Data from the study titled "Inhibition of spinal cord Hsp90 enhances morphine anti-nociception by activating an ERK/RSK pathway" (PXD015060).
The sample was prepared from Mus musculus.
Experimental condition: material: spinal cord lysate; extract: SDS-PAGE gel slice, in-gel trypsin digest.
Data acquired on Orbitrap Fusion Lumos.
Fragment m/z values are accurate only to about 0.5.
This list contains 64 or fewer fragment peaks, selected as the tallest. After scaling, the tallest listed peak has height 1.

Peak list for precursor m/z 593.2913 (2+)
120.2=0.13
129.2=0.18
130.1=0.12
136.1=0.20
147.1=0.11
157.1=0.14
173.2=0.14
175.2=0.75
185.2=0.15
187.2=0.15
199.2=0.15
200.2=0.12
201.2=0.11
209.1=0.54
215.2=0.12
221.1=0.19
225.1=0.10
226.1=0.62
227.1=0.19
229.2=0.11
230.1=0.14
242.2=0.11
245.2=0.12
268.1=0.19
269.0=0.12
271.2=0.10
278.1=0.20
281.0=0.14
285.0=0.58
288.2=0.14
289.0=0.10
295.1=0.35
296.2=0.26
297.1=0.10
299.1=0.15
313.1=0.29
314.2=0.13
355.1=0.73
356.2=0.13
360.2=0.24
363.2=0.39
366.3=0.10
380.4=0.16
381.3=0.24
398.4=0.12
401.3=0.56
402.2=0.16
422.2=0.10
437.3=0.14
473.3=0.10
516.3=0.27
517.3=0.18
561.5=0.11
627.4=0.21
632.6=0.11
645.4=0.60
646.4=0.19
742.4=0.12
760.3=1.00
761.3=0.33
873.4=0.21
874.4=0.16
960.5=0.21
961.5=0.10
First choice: (-17.03)-QNSLDEDLIR
Estimated confidence: secure, 99%
Other possibilities: none in contention
Calculated monoisotopic mass: 1184.5673 Da | Explained intensity: 51% | Protein match: Ubiquitin-like modifier-activating enzyme 1 (Uba1, Q02053) | Position in protein: 375-384 | Order not shown by the fragments: Q1-N2
Explained peaks:
760.3 → y6
175.2 → y1
226.1 → b2
645.4 → y5
285.0 → a3
401.3 → y3
209.1 → b2-NH3
295.1 → b3-H2O
761.3 → y6 isotope
313.1 → b3
516.3 → y4
873.4 → y7
960.5 → y8
627.4 → y5-H2O
646.4 → y5 isotope
402.2 → y3 isotope
437.3 → y7²⁺
288.2 → y2
742.4 → y6-H2O
961.5 → y8 isotope
271.2 → y2-NH3